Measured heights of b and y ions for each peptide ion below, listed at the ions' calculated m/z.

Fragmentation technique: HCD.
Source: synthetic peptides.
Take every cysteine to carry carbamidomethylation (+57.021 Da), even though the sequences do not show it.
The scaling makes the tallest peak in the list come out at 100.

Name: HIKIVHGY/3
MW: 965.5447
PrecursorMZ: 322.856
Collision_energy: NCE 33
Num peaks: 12
182.0812 56 y1
190.1263 2 b3^2+
239.1026 14 y2
246.6683 6 b4^2+
251.1503 100 b2
364.7319 8 b6^2+
376.1616 70 y3
379.2452 14 b3
475.2299 22 y4
492.3293 4 b4
588.3140 4 y5
591.3977 9 b5

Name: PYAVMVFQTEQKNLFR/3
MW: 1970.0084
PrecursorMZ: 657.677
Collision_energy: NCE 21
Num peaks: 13
261.1234 25 b2
332.1605 18 b3
403.2376 5 y6^2+
431.2289 13 b4
549.3143 3 y4
562.2694 6 b5
655.8462 13 y10^2+
661.3378 5 b6
705.3804 17 y11^2+
770.9007 43 y12^2+
820.4349 28 y13^2+
855.9534 100 y14^2+
937.4851 31 y15^2+

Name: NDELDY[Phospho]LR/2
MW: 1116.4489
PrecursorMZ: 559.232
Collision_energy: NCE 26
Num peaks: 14
175.1190 6 y1
230.0771 64 b2
288.2030 10 y2
323.6335 2 y4^2+
359.1198 48 b3
380.1755 8 y5^2+
472.2038 7 b4
502.2102 4 y7^2+
531.2327 26 y3
587.2308 2 b5
646.2596 100 y4
759.3437 93 y5
888.3863 40 y6
1003.4132 12 y7